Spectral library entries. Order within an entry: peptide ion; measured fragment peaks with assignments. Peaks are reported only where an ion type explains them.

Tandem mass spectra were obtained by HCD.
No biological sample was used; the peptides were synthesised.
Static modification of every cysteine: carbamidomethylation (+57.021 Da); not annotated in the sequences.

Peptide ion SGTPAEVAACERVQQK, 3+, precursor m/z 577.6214
129.102,5 y1-H2O
133.043,2 Imm-C(cam)
145.061,3 b2
147.113,3 y1
218.114,4 a3
228.097,3 b3-H2O
246.108,12 b3
275.171,2 y2
298.139,8 internal PAE
397.207,3 internal PAEV
468.247,2 internal PAEVA
495.921,100 y13(3+)
509.760,5 y8(2+)
529.604,9 y14(3+)
545.278,15 y9(2+)
571.619,21 p-H2O(3+)
594.812,16 y10(2+)
650.328,5 y11-H2O(2+)
658.403,2 y5
659.332,37 y11(2+)
694.851,38 y12(2+)
734.868,4 y13-NH3(2+)
743.379,97 y13(2+)
793.901,3 y14(2+)
947.474,3 y7
1018.505,4 y8
1089.552,5 y9
Probability correct: 99%